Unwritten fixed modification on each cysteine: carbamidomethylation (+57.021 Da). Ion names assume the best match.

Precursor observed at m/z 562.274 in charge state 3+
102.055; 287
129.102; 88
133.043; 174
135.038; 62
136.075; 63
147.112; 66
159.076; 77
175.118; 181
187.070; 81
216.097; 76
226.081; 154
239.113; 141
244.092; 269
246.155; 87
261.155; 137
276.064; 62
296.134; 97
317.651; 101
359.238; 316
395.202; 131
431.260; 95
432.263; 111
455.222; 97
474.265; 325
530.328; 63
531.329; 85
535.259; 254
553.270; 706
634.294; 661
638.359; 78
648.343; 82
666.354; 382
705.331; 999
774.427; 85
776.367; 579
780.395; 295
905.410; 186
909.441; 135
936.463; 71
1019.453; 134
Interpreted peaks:
102.055  imm E
133.043  imm C(cam)
159.076  internal-SA
175.118  y1+
216.097  internal-NE-CO
226.081  internal-NE-H2O
239.113  b2+
244.092  internal-NE
246.155  y2+
276.064  internal-CD
296.134  b3+
317.651  y5++
359.238  y3+
395.202  b4+
455.222  b9++
474.265  y4+
535.259  b6-H2O+
553.270  b6+
634.294  y5+
638.359  a7+
648.343  b7-H2O+
666.354  b7+
705.331  y6+
776.367  y7+
780.395  b8+
905.410  y8+
909.441  b9+
1019.453  y9+
Call: THGVSAINEAACDIAR (99%)
Mods: only the fixed ones | Formula: C68H113N23O25S | Theoretical neutral mass: 1683.7999 Da | Intensity explained: 88% | Cleavages seen: 13 of 15 | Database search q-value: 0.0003 | From protein: Betaine--homocysteine S-methyltransferase 1-like (LOC116294619, A0A6P8HSE7) | Precursor neutral mass: 1683.800 Da

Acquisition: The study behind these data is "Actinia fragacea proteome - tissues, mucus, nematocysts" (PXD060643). The specimen is from Actinia fragacea. For digestion, trypsin was used. Acquisition instrument: Q Exactive HF.